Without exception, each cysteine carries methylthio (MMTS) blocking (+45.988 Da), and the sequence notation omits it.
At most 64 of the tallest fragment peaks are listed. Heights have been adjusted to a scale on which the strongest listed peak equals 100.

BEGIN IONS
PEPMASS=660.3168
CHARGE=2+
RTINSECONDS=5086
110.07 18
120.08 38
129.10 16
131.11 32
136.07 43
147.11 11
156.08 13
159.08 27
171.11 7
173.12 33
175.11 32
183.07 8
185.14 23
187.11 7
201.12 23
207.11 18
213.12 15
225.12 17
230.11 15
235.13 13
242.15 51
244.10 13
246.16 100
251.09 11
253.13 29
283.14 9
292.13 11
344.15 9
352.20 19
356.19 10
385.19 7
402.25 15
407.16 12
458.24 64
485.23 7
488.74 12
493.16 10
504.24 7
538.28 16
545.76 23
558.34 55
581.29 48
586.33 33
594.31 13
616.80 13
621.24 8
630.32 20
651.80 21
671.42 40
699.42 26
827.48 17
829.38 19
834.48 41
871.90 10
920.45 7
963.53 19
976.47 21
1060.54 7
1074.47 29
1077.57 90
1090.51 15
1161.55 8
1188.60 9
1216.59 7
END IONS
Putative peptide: SAANCQLKPDAR
Confidence: fairly high, 90%
Mods: only the fixed ones; Formula: C52H90N18O18S2; Error: +5.2 ppm; Intensity explained: 31%; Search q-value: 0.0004; Observed mass: 1318.619 Da; Peptide ends: one end was not made by the enzyme
Peak labels: y2 at 246.16; y4 at 458.24; y5 at 586.33; y6 at 699.42; y7 at 827.48; y8 at 976.47; y8^2+ at 488.74; y9 at 1090.51; y9^2+ at 545.76; y10 at 1161.55; y11^2+ at 616.80; b2 at 159.08; b3 at 230.11; b4 at 344.15; b5 at 493.16; b10 at 1074.47; p-NH3^2+ at 651.80

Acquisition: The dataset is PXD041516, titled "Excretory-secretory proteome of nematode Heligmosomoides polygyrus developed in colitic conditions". Sample species: Heligmosomoides polygyrus bakeri. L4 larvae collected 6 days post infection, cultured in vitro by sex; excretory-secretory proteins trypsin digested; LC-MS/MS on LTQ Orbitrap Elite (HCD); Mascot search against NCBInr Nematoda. Protease for the digest: trypsin. Source instrument: LTQ Orbitrap Elite.